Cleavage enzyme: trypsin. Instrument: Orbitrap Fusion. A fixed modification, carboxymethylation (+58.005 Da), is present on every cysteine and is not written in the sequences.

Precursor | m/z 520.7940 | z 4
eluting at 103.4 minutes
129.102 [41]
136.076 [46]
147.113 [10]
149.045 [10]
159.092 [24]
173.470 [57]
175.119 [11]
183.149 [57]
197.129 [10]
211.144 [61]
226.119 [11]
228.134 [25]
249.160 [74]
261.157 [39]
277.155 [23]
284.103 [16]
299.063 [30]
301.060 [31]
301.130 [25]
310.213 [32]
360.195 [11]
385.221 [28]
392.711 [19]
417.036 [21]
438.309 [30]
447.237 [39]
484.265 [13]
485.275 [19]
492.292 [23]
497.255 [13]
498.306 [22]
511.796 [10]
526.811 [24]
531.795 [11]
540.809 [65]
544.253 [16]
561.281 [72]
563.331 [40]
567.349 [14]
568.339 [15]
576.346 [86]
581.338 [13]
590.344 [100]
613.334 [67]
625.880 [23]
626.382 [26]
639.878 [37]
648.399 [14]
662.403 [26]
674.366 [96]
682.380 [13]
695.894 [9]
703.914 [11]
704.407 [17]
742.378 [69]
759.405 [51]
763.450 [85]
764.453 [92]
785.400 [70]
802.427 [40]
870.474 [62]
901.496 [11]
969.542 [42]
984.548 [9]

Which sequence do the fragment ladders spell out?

The neutral mass is 2079.147 Da for the 4+ precursor at m/z 520.7940.

y series, C-terminal end first, starting from the mass of water plus a proton (19.018):
y1 147.113: +128.095 = K
y2 261.157: +114.044 = N
y3 447.237: +186.080 = W
y4 561.281: +114.044 = N
y5 674.366: +113.085 = L/I
y6 802.427: +128.061 = Q
y7 901.496: +99.069 = V
Taking the last y ion from MH+ leaves 1178.66 = a gap that this step does not resolve

b ions in order from the N-terminus, measured from a proton (1.007):
b 385.221: +384.214 = a gap that this step does not resolve
b 498.306: +113.085 = L/I
b 613.334: +115.028 = D
b 742.378: +129.044 = E
b 870.474: +128.096 = K

Across the two ladders, b 870.474 to the complement of y 901.496: 309.19 = a gap that this step does not resolve

Partial sequence: <384.214>LDEK<309.19>VQLNWNK. Each L may be isoleucine.

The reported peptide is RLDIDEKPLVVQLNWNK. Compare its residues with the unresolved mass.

384.214 = RLD (calculated 384.212)
309.19 = PLV (calculated 309.205)
Calculated mass 2079.148 Da; observed 2079.147 Da.

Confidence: 99%
Ion assignments: 147.113 is y1+, 261.157 is y2+, 447.237 is y3+, 561.281 is y4+, 674.366 is y5+, 802.427 is y6+, 901.496 is y7+, 385.221 is b3+, 498.306 is b4+, 613.334 is b5+, 742.378 is b6+, 870.474 is b7+, 484.265 is b8++, 540.809 is b9++, 590.344 is b10++, 639.878 is b11++, 703.914 is b12++, 129.102 is y1-H2O+, 544.253 is y4-NH3+, 785.400 is y6-NH3+, 581.338 is b10-H2O++, 183.149 is internal PL-CO, 211.144 is internal PL, 228.134 is internal VQ, 301.130 is internal NW, 310.213 is internal PLV, 438.309 is internal KPLV, 159.092 is imm. W